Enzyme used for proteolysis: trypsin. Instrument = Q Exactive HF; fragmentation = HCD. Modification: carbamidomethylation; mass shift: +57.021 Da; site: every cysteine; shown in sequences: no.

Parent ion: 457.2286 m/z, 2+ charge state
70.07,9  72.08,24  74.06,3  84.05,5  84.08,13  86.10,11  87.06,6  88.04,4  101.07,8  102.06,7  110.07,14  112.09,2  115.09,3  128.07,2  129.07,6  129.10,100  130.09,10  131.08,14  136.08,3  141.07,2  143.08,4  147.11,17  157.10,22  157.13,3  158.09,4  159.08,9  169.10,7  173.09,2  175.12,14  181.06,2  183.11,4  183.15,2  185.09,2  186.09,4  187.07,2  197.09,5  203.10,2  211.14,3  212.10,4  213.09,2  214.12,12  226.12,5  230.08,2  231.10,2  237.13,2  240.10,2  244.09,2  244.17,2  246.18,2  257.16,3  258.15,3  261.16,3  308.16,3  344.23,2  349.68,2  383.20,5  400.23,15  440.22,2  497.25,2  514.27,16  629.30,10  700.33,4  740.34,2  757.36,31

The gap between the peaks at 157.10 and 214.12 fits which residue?
It works out to 57.02, which fits glycine (G) (residue mass 57.02).

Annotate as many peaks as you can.
175.12: y1 +R
400.23: y3 +PQ
514.27: y4 +N
629.30: y5 +D
700.33: y6 +A
757.36: y7 +G
157.10: b2 +GV
214.12: b3 +G
158.09: y1-NH3
383.20: y3-NH3
497.25: y4-NH3
740.34: y7-NH3
129.10: a2
129.07: int. GA
159.08: int. AD-CO
187.07: int. AD
212.10: int. NP
226.12: int. PQ
230.08: int. DN
244.09: int. GAD
70.07: imm P
72.08: imm V
84.05: imm Q-NH3
87.06: imm N
88.04: imm D
101.07: imm Q
112.09: imm R-NH3

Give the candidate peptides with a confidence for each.
- GVGADNPQR, probability 0.99

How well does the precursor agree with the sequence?
Against the calculated m/z of 457.2279, the error is +1.4 ppm.

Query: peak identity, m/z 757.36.
m/z 757.36: y7, the last 7 residues (GADNPQR), charge 1+.

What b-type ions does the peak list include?
b2 and b3.